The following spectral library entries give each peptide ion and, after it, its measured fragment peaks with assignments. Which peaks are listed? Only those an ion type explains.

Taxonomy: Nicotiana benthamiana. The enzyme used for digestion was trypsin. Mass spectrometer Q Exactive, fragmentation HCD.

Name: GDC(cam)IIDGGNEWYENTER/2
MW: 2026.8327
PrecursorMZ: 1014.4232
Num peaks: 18
175.118 156 y1
304.160 49 y2
333.086 999 b3
389.151 52 internal DC(cam)I
405.208 100 y3
418.176 115 a4
446.168 285 b4
519.252 109 y4
648.295 239 y5
811.359 275 y6
997.428 296 y7
1126.481 158 y8
1297.541 139 y10
1354.563 572 y11
1452.571 170 y12-NH3
1469.588 947 y12
1565.645 63 y13-NH3
1582.674 577 y13
Probability correct: 0.99

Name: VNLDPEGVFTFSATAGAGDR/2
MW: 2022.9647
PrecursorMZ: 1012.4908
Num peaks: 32
175.119 86 y1
186.123 62 a2
197.092 78 b2-NH3
214.118 650 b2
227.102 105 internal PE
228.134 168 internal NL
284.124 102 internal PEG
327.203 99 b3
343.162 110 internal NLD
383.194 167 internal PEGV
425.204 56 b4-NH3
442.229 184 b4
475.225 171 y5
530.262 52 internal PEGVF
546.266 55 y6
647.307 120 y7
718.346 105 y8
725.350 69 b7
782.881 79 y16-H2O++
791.875 375 y16++
805.379 298 y9
824.412 157 b8
952.445 313 y10
954.448 54 b9-NH3
971.488 64 b9
1053.493 426 y11
1200.562 930 y12
1299.624 121 y13
1356.657 327 y14
1485.695 98 y15
1582.747 999 y16
1697.788 144 y17
Probability correct: 0.99